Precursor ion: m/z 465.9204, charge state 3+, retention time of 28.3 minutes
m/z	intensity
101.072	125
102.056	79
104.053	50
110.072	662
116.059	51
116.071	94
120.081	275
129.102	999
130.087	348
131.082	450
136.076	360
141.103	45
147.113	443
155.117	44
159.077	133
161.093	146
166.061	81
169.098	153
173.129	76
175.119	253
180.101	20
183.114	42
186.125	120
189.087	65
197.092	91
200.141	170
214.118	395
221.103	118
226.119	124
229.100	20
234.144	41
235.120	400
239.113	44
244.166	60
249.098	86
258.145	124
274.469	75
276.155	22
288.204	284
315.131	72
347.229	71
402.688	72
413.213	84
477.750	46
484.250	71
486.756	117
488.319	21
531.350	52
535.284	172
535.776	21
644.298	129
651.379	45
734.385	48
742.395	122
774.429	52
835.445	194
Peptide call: VNIPHTHLAHEK - almost certain, 99%
Formula: C62H98N20O17
Precursor mass error: -1.8 ppm
Share of listed intensity explained: 47%
Backbone bonds with an ion: 9 of 11
Precursor neutral mass: 1394.739 Da
Order not shown by the fragments: V1-N2, H7-L8
Peak annotations:
y1	147.113
y2	276.155
y3	413.213
y4	484.250
y6	734.385
y7	835.445
y8²⁺	486.756
y9²⁺	535.284
b2	214.118
y1-H2O	129.102
y1-NH3	130.087
y2-H2O	258.145
y8-H2O²⁺	477.750
b2-NH3	197.092
a2	186.125
imm. E	102.056
imm. H	110.072

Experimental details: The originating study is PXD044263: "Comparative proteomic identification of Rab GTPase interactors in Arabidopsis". Biological source: Arabidopsis thaliana. The sample: strain: Col-0; material: roots; treatment: naphthyl acetic acid; dose: 5 µM; time: 3 days after treatment (17 days growth); medium: 0.3x Murashige and Skoog, 1% sucrose, liquid; extract: anti-GFP co-immunoprecipitation of crosslinked microsomes. Cleaved with trypsin. Data were collected on Q Exactive.